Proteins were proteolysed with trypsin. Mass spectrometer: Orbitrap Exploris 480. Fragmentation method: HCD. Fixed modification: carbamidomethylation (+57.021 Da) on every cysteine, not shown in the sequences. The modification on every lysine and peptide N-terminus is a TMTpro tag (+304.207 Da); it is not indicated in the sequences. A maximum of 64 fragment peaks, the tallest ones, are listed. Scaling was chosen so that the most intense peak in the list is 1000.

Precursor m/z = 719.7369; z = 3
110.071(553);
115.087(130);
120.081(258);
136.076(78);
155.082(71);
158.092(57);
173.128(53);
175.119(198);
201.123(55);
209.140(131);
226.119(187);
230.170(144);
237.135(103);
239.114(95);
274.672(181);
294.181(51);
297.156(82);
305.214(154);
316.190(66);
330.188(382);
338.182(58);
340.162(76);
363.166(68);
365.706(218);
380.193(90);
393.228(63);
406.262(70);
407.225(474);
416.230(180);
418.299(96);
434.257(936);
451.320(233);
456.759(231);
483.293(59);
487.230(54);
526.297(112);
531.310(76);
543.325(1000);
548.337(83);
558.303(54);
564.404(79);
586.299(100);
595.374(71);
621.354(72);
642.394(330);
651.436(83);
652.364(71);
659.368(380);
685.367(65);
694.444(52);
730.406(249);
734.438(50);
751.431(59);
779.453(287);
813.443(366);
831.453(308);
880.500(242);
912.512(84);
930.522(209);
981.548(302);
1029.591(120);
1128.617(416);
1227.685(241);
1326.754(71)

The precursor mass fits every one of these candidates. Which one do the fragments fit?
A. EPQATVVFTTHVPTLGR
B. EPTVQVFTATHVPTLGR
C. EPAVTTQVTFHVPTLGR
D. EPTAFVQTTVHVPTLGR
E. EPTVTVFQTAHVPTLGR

A, sequence EPQATVVFTTHVPTLGR. b and y ions matched to peaks: 16 for A, 7 for B, 6 for C, 6 for D and 6 for E.

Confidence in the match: 99%
Fragment matches:
imm. H 110.07
imm. F 120.08
y1-NH3 158.09
TV-CO internal 173.13
y1 175.12
TV internal 201.12
HV-CO internal 209.14
PQ internal 226.12
HV internal 237.14
TH internal 239.11
PQA internal 297.16
cleaved tag 305.21
THV internal 338.18
TTH internal 340.16
a1 406.26
b1 434.26
FTTH internal 487.23
y5-NH3 526.30
b2 531.31
y5 543.33
y6 642.39
b3 659.37
b4 730.41
y7 779.45
b5-H2O 813.44
b5 831.45
y8 880.50
b6-H2O 912.51
b6 930.52
y9 981.55
b7 1029.59
y10 1128.62
y11 1227.69
y12 1326.75